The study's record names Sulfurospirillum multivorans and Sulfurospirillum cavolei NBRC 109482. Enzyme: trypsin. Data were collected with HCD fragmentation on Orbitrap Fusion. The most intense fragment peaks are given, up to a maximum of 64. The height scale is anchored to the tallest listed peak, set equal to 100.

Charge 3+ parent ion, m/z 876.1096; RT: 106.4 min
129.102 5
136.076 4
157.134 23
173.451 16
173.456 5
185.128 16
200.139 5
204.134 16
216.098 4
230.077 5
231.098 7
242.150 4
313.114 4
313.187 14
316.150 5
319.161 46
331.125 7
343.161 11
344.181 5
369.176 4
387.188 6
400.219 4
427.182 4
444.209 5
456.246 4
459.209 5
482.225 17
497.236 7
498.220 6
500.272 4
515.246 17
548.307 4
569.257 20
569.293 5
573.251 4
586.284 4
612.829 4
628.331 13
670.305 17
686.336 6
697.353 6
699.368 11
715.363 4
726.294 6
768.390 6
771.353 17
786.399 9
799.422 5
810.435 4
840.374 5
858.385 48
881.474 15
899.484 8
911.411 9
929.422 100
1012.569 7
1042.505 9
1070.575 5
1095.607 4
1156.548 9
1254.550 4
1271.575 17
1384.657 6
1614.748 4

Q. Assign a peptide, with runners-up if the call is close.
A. ALQSDIASLLTELDNIASTTSYN[+0.9840]GK - 99%

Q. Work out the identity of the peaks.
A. 129.102 = y1-H2O, 136.076 = immonium Y, 157.134 = a2, 185.128 = b2, 204.134 = y2, 216.098 = int(QS), 230.077 = int(DN), 231.098 = int(TE), 242.150 = int(LQ), 313.114 = int(QSD-H2O), 313.187 = b3, 316.150 = int(SDI), 319.161 = y3, 331.125 = int(QSD), 343.161 = int(LDN), 344.181 = int(LTE), 387.188 = int(SDIA), 400.219 = b4, 444.209 = int(LQSD), 456.246 = int(LDNI), 459.209 = int(TELD), 482.225 = y4, 497.236 = b5-H2O, 498.220 = b5-NH3, 515.246 = b5, 569.257 = y5, 628.331 = b6, 670.305 = y6, 699.368 = b7, 768.390 = b8-H2O, 771.353 = y7, 786.399 = b8, 840.374 = y8-H2O, 858.385 = y8, 881.474 = b9-H2O, 899.484 = b9, 911.411 = y9-H2O, 929.422 = y9, 1012.569 = b10, 1042.505 = y10, 1095.607 = b11-H2O, 1156.548 = y11, 1254.550 = y12-NH3, 1271.575 = y12, 1384.657 = y13, 1614.748 = y15

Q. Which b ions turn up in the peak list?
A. b2, b3, b4, b5, b6, b7, b8, b9 and b10.

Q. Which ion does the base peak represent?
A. The peak at m/z 929.422 comes from y9, that is, the last 9 residues (ASTTSYNGK), charge 1+.